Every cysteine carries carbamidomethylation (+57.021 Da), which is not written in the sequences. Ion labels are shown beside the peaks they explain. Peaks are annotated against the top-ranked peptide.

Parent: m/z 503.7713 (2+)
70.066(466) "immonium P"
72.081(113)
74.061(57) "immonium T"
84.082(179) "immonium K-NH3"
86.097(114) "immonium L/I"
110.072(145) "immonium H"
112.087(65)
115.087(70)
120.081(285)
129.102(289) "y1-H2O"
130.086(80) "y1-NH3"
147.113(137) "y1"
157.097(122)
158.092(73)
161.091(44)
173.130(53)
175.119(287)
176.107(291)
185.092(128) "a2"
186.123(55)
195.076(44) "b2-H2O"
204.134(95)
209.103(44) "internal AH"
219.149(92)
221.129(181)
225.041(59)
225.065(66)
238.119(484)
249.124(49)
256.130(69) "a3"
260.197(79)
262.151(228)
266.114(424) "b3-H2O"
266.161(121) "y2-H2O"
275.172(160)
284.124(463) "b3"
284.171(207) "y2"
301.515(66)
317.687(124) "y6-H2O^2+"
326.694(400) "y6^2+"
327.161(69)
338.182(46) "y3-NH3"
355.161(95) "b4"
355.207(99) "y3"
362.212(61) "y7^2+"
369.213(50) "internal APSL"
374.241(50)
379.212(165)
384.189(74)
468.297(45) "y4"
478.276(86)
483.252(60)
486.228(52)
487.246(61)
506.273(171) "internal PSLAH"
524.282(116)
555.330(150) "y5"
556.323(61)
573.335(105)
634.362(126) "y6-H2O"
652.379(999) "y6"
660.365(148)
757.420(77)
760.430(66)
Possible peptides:
* [Gln->pyro-Glu]-QTAAPSLAHK (confidence 99%)
Precursor error: +3.7 ppm; Intensity explained: 56%; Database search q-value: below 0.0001; Species: Streptomyces peucetius; Observed mass: 1005.528 Da

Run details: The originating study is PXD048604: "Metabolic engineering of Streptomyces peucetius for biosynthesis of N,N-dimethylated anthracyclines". The analysed material came from Streptomyces peucetius subsp. caesius. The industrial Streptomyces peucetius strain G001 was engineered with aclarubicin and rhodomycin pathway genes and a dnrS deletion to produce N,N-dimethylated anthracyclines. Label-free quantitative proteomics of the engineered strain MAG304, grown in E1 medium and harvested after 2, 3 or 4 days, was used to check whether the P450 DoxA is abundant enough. Proteins were cut into peptides with trypsin. How were the spectra acquired? On Q Exactive HF, using HCD.